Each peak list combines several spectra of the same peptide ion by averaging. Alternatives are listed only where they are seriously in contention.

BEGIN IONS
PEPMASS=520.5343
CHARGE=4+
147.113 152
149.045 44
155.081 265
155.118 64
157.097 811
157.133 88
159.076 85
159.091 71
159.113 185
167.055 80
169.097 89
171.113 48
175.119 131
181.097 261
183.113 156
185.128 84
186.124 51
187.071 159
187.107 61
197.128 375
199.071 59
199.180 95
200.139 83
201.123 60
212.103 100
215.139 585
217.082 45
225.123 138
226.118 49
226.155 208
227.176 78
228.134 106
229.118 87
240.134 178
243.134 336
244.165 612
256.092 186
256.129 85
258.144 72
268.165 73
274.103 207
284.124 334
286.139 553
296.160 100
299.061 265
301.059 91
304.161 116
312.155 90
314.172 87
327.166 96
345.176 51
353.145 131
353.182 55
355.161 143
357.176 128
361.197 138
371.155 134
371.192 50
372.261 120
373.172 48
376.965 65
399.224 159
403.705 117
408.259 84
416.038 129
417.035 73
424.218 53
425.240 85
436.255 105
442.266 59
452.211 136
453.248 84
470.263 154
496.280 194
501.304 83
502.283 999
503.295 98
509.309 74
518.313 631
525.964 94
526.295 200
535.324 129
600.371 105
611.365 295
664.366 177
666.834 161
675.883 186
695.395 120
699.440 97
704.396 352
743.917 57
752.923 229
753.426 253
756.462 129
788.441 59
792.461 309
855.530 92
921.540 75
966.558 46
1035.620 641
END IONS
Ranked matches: {"GVELAPGESVPM[Carbamidomethyl]VGVVEKPK": "very likely, 95%"}
Mods: carbamidomethylation on M12
Formula: C92H155N23O29S
Calculated monoisotopic mass: 2078.1082 Da
Share of listed intensity explained: 28%
Organism: Escherichia coli
Peaks accounted for: b2 (157.097), y2 (244.165), b3 (286.139), internal PGE (284.124), y2-H2O (226.155), internal GES (274.103), internal GES-H2O (256.092), b4 (399.224), b5 (470.263), y1 (147.113), internal APGE (355.161), internal PGES (371.155), y7 (756.462), y3 (372.261), y5 (600.371), internal ELA-H2O (296.160), y6 (699.440), y8 (855.530), internal ELA (314.172), y4 (501.304), a3 (258.144), a5 (442.266), internal APG (226.118), internal GESV (373.172)

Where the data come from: The sample was prepared from Escherichia coli. For these spectra the fragmentation method was HCD.